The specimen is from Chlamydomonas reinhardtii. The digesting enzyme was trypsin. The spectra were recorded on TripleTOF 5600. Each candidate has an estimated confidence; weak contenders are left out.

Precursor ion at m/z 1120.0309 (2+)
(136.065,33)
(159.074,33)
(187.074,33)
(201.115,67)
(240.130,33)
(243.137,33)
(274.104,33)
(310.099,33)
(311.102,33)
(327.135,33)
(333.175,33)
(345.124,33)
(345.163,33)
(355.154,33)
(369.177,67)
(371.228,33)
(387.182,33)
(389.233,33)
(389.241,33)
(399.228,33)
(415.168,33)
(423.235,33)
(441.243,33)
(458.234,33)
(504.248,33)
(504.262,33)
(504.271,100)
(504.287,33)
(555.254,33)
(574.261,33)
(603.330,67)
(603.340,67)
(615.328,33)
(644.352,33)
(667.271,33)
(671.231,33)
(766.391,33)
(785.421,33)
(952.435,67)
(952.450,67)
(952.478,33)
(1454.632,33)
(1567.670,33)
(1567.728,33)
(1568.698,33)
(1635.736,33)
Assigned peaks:
a2	159.074
b2	187.074
b4-H2O	369.177
y3-H2O	371.228
b4	387.182
y3	389.241
y4	504.262
y5	603.330
y6	766.391
y8	952.450
y12	1454.632
y13	1567.728
Putative IDs:
1. GELSADVLEEEDGEYVDLEK (90%)
Modifications: none
Elemental formula: C95H147N21O41
Theoretical neutral mass: 2238.0063 Da
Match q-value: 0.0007
Observed mass: 2238.047 Da